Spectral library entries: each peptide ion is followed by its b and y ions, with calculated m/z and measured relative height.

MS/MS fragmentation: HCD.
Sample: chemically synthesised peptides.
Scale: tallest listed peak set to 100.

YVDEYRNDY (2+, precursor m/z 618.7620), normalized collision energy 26
Masse 182.081, Int. 3 y1
Masse 263.139, Int. 28 b2
Masse 297.108, Int. 2 y2
Masse 378.166, Int. 7 b3
Masse 507.209, Int. 3 b4
Masse 528.225, Int. 4 b8 2+
Masse 537.230, Int. 2 y8 2+
Masse 567.252, Int. 5 y4
Masse 730.315, Int. 14 y5
Masse 826.373, Int. 2 b6
Masse 859.358, Int. 12 y6
Masse 940.416, Int. 1 b7
Masse 974.385, Int. 100 y7
Masse 1055.443, Int. 4 b8
Masse 1073.453, Int. 11 y8

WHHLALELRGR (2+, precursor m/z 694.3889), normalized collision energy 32
Masse 175.119, Int. 36 y1
Masse 232.140, Int. 13 y2
Masse 324.146, Int. 100 b2
Masse 461.204, Int. 37 b3
Masse 501.326, Int. 22 y4
Masse 532.820, Int. 99 y9 2+
Masse 574.288, Int. 9 b4
Masse 601.349, Int. 55 y10 2+
Masse 645.326, Int. 11 b5
Masse 743.452, Int. 7 y6
Masse 758.410, Int. 7 b6
Masse 814.489, Int. 33 y7
Masse 927.573, Int. 29 y8
Masse 1064.632, Int. 38 y9

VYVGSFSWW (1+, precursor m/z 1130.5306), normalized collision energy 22
Masse 205.097, Int. 1 y1
Masse 263.139, Int. 5 b2
Masse 362.207, Int. 5 b3
Masse 391.176, Int. 21 y2
Masse 419.229, Int. 5 b4
Masse 478.208, Int. 10 y3
Masse 506.261, Int. 11 b5
Masse 625.277, Int. 15 y4
Masse 653.329, Int. 59 b6
Masse 740.361, Int. 55 b7
Masse 769.330, Int. 41 y6
Masse 868.399, Int. 69 y7
Masse 926.441, Int. 100 b8
Masse 1031.462, Int. 7 y8

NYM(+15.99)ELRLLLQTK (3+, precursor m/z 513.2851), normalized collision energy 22
Masse 278.114, Int. 13 b2
Masse 412.192, Int. 3 b6 2+
Masse 436.290, Int. 7 y7 2+
Masse 489.303, Int. 17 y4
Masse 492.832, Int. 13 y8 2+
Masse 557.353, Int. 23 y9 2+
Masse 602.387, Int. 3 y5
Masse 630.871, Int. 100 y10 2+
Masse 712.403, Int. 27 y11 2+
Masse 715.471, Int. 3 y6